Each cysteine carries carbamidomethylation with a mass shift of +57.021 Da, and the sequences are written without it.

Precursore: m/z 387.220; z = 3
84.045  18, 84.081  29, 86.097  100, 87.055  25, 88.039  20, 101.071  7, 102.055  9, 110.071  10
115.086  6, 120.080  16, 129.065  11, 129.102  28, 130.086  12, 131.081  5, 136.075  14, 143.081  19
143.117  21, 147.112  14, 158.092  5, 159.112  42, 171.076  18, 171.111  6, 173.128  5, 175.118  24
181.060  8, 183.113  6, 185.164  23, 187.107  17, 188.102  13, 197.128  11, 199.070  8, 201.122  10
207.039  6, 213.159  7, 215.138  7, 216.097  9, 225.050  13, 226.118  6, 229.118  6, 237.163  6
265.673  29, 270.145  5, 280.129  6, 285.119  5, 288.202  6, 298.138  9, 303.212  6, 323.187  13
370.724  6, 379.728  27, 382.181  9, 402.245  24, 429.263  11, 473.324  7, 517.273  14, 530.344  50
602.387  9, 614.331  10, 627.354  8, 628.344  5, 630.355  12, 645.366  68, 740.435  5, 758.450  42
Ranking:
  NTSVLDGGLRK (99%)
Mods: none | Explained intensity: 68% | Cleavages seen: 8 of 10 | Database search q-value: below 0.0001 | Order not fixed by the main ion series: N1-T2, G8-L9
Peak assignments: 86.10 = immonium L/I, 645.37 = y6, 530.34 = y5, 758.45 = y7, 159.11 = internal SV-CO, 84.08 = immonium K-NH3, 265.67 = y5 2+, 129.10 = y1-H2O, 379.73 = y7 2+, 87.06 = a1, 185.16 = internal VL-CO, 143.12 = internal GL-CO, 88.04 = immonium D, 187.11 = internal SV, 147.11 = y1, 188.10 = a2, 323.19 = y6 2+, 130.09 = y1-NH3, 429.26 = y8 2+, 201.12 = internal LD-CO, 216.10 = b2, 627.35 = y6-H2O, 199.07 = b2-NH3, 473.32 = y4, 213.16 = internal VL, 229.12 = internal LD, 370.72 = y7-H2O 2+, 237.16 = y4 2+, 303.21 = y2, 171.11 = internal GL, 285.12 = b3-H2O, 628.34 = y6-NH3, 740.44 = y7-H2O

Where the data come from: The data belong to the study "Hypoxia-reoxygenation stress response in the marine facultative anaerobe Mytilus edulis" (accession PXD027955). Species of origin: Mytilus edulis. The sample: material: digestive gland mitochondria; extract: phosphoprotein enrichment; treatment: normoxic control. The proteins were cleaved with trypsin. Mass spectrometer used: Q Exactive.